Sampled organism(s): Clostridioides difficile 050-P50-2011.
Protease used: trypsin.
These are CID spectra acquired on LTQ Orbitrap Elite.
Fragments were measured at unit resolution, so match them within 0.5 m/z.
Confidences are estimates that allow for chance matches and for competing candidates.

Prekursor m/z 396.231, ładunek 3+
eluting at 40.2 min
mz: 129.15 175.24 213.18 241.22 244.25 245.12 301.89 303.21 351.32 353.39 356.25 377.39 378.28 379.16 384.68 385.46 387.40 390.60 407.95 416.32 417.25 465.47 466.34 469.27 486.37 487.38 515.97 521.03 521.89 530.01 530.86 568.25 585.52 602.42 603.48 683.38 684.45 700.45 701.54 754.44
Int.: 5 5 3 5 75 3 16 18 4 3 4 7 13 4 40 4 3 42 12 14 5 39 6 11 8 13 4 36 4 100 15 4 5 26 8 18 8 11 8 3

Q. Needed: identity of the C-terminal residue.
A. R, arginine.

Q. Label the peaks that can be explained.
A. 530.01 y9(2+), 390.60 p-H2O(3+), 465.47 y8(2+), 521.03 y9-H2O(2+), 602.42 y5, 303.21 y2, 683.38 b6-NH3, 301.89 y5(2+), 416.32 y3, 487.38 y4, 407.95 y7(2+), 469.27 b4-NH3, 700.45 b6, 486.37 b4, 603.48 y5 iso1, 377.39 b7-H2O(2+), 175.24 y1, 241.22 b2-NH3, 417.25 y3 iso1, 356.25 b3-NH3, 754.44 b7-NH3

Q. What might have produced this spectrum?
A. KEDLVDALKR - firm, 99%

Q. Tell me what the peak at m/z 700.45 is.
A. The peak at m/z 700.45 is assigned to b6, which represents the first 6 residues (KEDLVD), charge 1+.